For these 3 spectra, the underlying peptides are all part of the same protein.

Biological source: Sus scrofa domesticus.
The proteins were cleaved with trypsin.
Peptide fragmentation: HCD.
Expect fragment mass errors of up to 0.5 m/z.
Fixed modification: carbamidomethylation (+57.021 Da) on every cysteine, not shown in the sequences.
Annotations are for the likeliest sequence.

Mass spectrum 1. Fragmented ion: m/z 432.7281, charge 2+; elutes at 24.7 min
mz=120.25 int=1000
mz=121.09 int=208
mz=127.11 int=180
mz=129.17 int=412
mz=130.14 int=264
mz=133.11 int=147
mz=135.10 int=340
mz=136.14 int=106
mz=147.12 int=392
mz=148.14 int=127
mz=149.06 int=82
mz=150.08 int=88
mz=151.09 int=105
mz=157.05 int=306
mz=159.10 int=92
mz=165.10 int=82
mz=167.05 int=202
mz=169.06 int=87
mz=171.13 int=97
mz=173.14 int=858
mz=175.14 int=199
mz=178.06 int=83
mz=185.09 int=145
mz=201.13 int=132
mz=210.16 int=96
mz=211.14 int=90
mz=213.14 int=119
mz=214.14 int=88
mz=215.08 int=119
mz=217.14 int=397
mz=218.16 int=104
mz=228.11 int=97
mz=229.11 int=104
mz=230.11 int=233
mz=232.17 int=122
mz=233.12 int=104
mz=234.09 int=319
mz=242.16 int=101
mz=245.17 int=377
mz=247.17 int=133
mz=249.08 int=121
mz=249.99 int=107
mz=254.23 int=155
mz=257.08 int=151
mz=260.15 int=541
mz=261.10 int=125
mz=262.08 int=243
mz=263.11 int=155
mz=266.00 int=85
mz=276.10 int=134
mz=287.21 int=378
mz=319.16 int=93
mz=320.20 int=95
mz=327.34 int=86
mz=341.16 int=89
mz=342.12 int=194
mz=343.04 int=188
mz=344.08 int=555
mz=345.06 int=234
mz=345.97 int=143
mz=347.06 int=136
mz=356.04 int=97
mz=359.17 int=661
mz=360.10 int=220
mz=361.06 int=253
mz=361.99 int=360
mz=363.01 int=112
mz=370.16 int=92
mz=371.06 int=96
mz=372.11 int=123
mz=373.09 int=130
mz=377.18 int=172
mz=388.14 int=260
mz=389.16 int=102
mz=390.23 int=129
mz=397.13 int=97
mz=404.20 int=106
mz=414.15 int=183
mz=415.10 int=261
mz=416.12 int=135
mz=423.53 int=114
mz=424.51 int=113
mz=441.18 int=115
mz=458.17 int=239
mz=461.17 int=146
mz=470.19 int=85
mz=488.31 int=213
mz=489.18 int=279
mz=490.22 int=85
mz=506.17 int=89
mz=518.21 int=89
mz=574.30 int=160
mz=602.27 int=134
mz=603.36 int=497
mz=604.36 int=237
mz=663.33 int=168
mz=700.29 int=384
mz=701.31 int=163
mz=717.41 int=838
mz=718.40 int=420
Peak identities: 147.12 -> y1, 260.15 -> y2, 488.31 -> y4, 603.36 -> y5, 717.41 -> y6, 262.08 -> b2, 377.18 -> b3, 506.17 -> b4, 129.17 -> y1-H2O, 242.16 -> y2-H2O, 489.18 -> b4-NH3, 700.29 -> b6-H2O, 234.09 -> a2, 490.22 -> b4-NH3 isotope, 604.36 -> y5 isotope
Proposed sequence: FNDEVLK
Conf.: 99%

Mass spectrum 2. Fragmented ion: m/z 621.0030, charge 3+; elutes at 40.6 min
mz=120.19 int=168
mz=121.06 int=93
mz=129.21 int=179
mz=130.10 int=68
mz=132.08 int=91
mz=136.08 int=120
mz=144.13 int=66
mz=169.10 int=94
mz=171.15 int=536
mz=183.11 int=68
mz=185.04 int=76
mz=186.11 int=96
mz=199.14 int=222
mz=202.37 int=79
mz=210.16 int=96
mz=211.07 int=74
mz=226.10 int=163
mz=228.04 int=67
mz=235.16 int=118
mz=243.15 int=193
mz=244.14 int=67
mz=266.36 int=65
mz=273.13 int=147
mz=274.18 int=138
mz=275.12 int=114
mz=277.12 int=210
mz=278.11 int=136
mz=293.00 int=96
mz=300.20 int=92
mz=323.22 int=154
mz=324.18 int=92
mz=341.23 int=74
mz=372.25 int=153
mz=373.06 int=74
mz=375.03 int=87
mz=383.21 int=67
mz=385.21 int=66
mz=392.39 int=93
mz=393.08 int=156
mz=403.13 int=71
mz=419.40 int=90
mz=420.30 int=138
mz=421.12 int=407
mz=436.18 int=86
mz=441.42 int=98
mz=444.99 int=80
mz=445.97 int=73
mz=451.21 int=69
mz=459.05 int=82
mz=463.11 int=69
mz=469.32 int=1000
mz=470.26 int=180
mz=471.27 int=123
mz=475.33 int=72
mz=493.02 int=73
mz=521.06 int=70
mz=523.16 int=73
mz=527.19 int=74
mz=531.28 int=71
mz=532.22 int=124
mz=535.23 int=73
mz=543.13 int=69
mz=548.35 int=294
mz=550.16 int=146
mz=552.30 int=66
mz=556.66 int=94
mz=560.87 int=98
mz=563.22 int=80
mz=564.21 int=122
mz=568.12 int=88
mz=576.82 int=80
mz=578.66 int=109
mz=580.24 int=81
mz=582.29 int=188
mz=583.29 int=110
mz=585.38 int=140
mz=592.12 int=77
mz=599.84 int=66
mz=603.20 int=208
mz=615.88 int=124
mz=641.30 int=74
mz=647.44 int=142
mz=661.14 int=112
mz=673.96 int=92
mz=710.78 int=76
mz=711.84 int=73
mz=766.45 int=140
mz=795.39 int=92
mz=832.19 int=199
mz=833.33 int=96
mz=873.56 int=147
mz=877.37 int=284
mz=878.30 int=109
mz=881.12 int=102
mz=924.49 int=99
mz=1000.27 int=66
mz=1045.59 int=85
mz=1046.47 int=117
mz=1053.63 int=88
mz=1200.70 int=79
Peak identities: 372.25 -> y3, 469.32 -> y4, 235.16 -> y4++, 582.29 -> y5, 341.23 -> y6++, 795.39 -> y7, 924.49 -> y8, 463.11 -> y8++, 1053.63 -> y9, 527.19 -> y9++, 1200.70 -> y10, 710.78 -> y12++, 832.19 -> y14++, 199.14 -> b2, 441.42 -> b4, 661.14 -> b6, 451.21 -> y4-H2O, 171.15 -> a2, 120.19 -> imm F, 136.08 -> imm Y, 470.26 -> y4 isotope
Proposed sequence: VVNQGYFEENVLPPKK
Conf.: 99%

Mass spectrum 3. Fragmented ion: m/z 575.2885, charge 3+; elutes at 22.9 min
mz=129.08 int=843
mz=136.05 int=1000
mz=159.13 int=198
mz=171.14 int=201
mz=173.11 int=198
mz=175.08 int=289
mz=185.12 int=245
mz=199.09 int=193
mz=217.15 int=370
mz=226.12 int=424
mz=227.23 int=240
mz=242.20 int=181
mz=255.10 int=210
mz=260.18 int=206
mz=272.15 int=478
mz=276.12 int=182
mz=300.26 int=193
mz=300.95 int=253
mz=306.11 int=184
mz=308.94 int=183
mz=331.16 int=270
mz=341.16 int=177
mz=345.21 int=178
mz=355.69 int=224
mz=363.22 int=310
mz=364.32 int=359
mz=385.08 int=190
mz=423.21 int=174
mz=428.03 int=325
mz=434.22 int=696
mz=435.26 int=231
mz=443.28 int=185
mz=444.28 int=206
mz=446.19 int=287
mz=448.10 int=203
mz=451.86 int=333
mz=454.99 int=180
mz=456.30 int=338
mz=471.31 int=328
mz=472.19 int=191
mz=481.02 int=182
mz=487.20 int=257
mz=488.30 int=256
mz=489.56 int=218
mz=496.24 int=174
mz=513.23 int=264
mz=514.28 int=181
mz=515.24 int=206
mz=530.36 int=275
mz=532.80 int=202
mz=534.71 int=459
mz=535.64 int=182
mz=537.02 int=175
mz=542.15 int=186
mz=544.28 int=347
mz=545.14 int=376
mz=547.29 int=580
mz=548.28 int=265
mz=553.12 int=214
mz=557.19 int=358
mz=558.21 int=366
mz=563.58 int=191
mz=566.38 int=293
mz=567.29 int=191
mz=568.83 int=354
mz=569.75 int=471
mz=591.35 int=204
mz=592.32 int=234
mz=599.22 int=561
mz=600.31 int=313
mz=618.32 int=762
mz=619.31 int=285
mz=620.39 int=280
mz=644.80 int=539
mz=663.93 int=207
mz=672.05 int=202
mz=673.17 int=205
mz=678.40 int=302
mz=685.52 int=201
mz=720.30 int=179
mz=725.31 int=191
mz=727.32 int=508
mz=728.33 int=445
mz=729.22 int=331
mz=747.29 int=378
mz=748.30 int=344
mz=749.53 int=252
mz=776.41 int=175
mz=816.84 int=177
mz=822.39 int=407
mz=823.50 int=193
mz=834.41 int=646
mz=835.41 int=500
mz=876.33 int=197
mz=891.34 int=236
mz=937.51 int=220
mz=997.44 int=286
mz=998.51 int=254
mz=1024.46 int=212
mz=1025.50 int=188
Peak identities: 175.08 -> y1, 276.12 -> y2, 363.22 -> y3, 434.22 -> y4, 547.29 -> y5, 618.32 -> y6, 747.29 -> y7, 834.41 -> y8, 997.44 -> y9, 471.31 -> b4, 599.22 -> b5, 300.26 -> b5++, 364.32 -> b6++, 446.19 -> b7++, 725.31 -> b13++, 727.32 -> b6 or y13++, 136.05 -> imm Y, 435.26 -> y4 isotope, 548.28 -> y5 isotope, 619.31 -> y6 isotope
Proposed sequence: NREAQQYSEALASTR
Conf.: 90%

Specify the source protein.
Golgi-associated plant pathogenesis-related protein 1 (GLIPR2, A0A5G2QSD6).

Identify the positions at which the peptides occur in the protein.
FNDEVLK (58-64), NREAQQYSEALASTR (85-99), VVNQGYFEENVLPPKK (188-203).

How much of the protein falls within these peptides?
They cover 19% of the protein, 38 of its 203 residues.